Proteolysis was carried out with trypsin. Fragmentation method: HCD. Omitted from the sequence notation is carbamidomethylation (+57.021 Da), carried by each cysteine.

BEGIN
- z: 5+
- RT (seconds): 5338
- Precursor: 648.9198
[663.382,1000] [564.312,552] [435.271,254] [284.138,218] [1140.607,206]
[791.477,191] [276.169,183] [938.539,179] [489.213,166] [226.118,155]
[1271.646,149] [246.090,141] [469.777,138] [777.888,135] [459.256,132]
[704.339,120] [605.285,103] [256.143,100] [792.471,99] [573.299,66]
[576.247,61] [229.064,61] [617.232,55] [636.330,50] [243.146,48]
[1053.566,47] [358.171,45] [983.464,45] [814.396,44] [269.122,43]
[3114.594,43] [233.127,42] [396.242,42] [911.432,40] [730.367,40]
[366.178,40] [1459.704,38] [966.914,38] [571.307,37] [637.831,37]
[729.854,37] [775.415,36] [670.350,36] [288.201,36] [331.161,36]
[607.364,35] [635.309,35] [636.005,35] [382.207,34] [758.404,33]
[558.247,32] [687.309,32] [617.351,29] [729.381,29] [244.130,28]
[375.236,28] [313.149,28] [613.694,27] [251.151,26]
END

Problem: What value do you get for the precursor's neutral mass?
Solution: That works out to 3239.563 Da: (m/z − 1.00728) × 5.

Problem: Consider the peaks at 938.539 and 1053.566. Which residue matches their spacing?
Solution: Gap of 115.027 observed, consistent with residue mass 115.027 for aspartate (D).

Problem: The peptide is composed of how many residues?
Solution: Its length is 27 residues.

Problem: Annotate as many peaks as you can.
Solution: y5 at 663.382, y4 at 564.312, y3 at 435.271, int. PW at 284.138, y9 at 1140.607, y6 at 791.477, int. FK at 276.169, y7 at 938.539, b4 at 489.213, y10 at 1271.646, b2 at 246.090, y7++ at 469.777, y12++ at 777.888, int. KDSK at 459.256, b6 at 704.339, int. PW-CO at 256.143, b5 at 576.247, b2-NH3 at 229.064, y10++ at 636.330, int. NK at 243.146, y8 at 1053.566, int. NKD at 358.171, int. PGN at 269.122, y6++ at 396.242, int. PPGN at 366.178, y2 at 288.201, int. KDS at 331.161, int. PGNL at 382.207, b6-NH3 at 687.309, int. KD at 244.130, int. KDS-H2O at 313.149

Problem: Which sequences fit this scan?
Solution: MNKDSKPPGNLKECSPWMSDFKVEFLR
Probability: 0.99

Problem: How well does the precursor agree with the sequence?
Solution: Calculated m/z 648.9186 implies an error of +1.9 ppm.

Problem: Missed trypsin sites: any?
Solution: The peptide has 3, after K3, K12 and K22.

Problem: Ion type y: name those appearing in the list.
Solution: y2, y3, y4, y5, y6, y7, y8, y9, y10 and y12.

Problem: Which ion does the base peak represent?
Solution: The m/z 663.382 peak is y5, meaning the last 5 residues (VEFLR), charge 1+.